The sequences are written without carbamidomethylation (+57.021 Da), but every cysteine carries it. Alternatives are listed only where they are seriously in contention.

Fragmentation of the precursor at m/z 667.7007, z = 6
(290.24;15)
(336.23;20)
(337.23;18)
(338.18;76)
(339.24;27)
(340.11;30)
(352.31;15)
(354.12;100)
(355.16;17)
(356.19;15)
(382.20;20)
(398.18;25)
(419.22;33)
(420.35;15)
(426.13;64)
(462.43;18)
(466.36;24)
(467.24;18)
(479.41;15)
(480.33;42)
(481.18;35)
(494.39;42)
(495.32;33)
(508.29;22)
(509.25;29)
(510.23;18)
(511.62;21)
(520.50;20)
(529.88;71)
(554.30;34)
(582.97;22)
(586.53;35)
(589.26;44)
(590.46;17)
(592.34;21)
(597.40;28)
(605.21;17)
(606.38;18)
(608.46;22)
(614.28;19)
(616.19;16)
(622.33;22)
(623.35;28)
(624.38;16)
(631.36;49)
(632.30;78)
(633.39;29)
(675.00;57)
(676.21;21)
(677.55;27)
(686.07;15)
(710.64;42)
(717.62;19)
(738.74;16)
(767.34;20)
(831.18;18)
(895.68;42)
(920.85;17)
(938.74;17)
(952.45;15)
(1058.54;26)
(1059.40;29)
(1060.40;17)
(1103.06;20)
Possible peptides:
1. IAQLRPEDLAGLAALQELDVSNLSLQALPGDLSGLFPR - 99%
Modifications: none; Protein match: Vasorin (VASN, Q6EMK4); Protein positions: 252-289; Precursor neutral mass: 4000.161 Da
Labelled peaks:
340.11  b6^2+
419.22  y3
426.13  b4
462.43  b8^2+
529.88  y10^2+
554.30  b10^2+
582.97  b11^2+
586.53  y11^2+
589.26  y5
590.46  y5 iso1
675.00  b13^2+
710.64  b14^2+
831.18  b16^2+
895.68  b17^2+
1058.54  y10
1059.40  b20^2+

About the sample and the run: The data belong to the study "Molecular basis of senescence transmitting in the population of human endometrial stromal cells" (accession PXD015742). Material from Homo sapiens was analysed. The digestion used trypsin. MS used: LTQ Orbitrap Velos. Low-resolution MS/MS; allow 0.5 m/z on fragment masses.